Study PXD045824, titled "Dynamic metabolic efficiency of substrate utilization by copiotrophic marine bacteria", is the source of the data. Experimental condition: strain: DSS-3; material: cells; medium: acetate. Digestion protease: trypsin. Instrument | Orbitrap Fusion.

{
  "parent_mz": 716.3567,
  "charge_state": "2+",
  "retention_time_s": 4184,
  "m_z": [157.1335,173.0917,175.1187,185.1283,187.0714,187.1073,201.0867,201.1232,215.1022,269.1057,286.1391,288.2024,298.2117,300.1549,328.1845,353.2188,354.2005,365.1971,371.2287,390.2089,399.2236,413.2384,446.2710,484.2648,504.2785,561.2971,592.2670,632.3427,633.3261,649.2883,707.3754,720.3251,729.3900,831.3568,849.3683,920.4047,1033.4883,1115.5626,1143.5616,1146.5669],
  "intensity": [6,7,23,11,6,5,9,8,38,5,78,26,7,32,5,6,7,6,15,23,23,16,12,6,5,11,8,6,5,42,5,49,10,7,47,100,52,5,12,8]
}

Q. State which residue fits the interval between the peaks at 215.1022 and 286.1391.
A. gap=71.0369; residue=alanine (A); residue mass=71.0371

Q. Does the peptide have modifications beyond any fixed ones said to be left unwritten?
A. The answer is no.

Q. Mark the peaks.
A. 175.1187 = y1, 390.2089 = y3, 592.2670 = y5, 649.2883 = y6, 720.3251 = y7, 849.3683 = y8, 920.4047 = y9, 1033.4883 = y10, 1146.5669 = y11, 215.1022 = b2, 286.1391 = b3, 399.2236 = b4, 831.3568 = y8-H2O, 187.1073 = a2, 371.2287 = a4, 157.1335 = AL-CO internal, 173.0917 = AE-CO internal, 185.1283 = AL internal, 187.0714 = DA internal, 201.0867 = AE internal, 298.2117 = ALL internal, 300.1549 = DAL internal, 413.2384 = DALL internal

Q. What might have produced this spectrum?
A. VDALLAEAGSDNTR
Confidence: almost certain, 99%